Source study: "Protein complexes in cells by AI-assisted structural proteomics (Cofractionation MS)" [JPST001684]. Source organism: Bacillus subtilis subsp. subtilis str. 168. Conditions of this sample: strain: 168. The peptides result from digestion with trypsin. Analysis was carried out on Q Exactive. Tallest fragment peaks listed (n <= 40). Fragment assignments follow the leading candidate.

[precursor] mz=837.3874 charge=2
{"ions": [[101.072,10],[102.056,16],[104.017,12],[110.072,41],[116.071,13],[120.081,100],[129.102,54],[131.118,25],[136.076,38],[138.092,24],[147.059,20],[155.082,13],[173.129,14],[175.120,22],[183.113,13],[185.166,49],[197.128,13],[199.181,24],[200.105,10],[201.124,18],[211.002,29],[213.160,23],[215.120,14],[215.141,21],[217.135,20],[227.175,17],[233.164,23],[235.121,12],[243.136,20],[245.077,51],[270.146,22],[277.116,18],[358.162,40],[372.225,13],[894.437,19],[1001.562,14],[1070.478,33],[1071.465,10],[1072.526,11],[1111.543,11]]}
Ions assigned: 1070.478 y(10)+; 245.077 b(2)+ +DE; 358.162 b(3)+ +L; 129.102 y(1)-H2O+; 200.105 AGA internal; 102.056 imm(E); 120.081 imm(F)
Putative peptide: DELFVFEGFAGADEK
Posterior probability: 60%
Precursor neutral mass: 1672.760 Da